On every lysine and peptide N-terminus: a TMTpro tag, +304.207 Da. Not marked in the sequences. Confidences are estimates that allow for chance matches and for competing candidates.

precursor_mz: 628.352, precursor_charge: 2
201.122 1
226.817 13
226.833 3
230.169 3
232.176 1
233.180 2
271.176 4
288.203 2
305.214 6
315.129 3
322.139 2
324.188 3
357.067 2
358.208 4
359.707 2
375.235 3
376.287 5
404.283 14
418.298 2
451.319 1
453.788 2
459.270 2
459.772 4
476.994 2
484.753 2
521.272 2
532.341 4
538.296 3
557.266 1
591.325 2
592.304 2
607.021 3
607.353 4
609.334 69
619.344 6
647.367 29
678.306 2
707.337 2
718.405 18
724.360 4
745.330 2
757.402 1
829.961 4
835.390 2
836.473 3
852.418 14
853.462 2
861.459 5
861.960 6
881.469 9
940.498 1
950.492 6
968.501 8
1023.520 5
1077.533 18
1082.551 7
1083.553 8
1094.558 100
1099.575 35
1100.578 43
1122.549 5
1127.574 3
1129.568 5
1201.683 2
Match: VQDAYSLR - very strong
Modifications: only the fixed ones
Formula: C49[13C]7H91N13[15N]2O17
Monoisotopic mass: 1254.6893 Da
Explained intensity: 42%
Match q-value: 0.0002
Measured neutral mass: 1254.689 Da
Residues whose order the peaks leave open: L7-R8
Peaks accounted for: y2-NH3 271.176; y2 288.203; whole tag 305.214; internal QDA 315.129; internal AYS 322.139; y3-NH3 358.208; y3 375.235; a1 376.287; b1 404.283; y4-NH3 521.272; b2 532.341; y4 538.296; y5-H2O 591.325; y5-NH3 592.304; y5 609.334; p-H2O 2+ 619.344; b3 647.367; y6-NH3 707.337; b4 718.405; y6 724.360; y7-NH3 835.390; y7 852.418; b5 881.469; b6-H2O 950.492; b6 968.501

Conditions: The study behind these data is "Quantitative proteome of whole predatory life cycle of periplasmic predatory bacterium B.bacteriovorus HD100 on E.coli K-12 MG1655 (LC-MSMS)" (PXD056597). Organism: Bdellovibrio bacteriovorus HD100. Conditions of this sample: strain: HD100 and K-12 MG1655; material: cell pellet; genotype: wild type; medium: Ca/HEPES buffer. Peptides were produced with trypsin as the protease. Run on Orbitrap Fusion Lumos.